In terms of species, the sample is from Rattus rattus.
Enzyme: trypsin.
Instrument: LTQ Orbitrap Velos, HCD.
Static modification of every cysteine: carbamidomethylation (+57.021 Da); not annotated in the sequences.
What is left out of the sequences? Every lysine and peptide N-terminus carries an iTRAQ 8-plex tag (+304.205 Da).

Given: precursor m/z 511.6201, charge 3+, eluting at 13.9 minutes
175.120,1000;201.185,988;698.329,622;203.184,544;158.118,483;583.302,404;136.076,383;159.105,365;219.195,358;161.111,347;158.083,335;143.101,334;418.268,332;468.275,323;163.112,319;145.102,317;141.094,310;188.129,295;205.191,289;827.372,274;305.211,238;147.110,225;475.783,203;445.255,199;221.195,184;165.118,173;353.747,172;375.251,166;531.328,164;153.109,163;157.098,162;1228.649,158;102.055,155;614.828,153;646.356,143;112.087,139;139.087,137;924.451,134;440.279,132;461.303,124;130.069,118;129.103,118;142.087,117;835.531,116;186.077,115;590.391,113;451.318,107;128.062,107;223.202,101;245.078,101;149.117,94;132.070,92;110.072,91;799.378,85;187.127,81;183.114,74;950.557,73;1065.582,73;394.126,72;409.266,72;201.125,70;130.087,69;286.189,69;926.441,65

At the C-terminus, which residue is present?
Arginine, written R.

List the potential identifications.
YDDEVKR [high, 99%]

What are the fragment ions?
102.055: immonium E | 112.087: immonium R-NH3 | 136.076: immonium Y | 175.120: y1+ | 305.211: whole tag | 353.747: y3++ | 409.266: y4-H2O++ | 418.268: y4++ | 440.279: a1+ | 468.275: b1+ | 475.783: y5++ | 583.302: b2+ | 590.391: y2-NH3+ | 698.329: b3+ | 799.378: a4+ | 827.372: b4+ | 835.531: y4+ | 926.441: b5+ | 950.557: y5+ | 1065.582: y6+

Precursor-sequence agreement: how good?
-4.6 ppm, based on a calculated m/z of 511.6225.

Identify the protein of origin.
NADH dehydrogenase [ubiquinone] iron-sulfur protein 3, mitochondrial (Ndufs3, D3ZG43, Rattus norvegicus), residues 293 to 299.

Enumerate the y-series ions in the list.
y1, y3, y4, y5 and y6.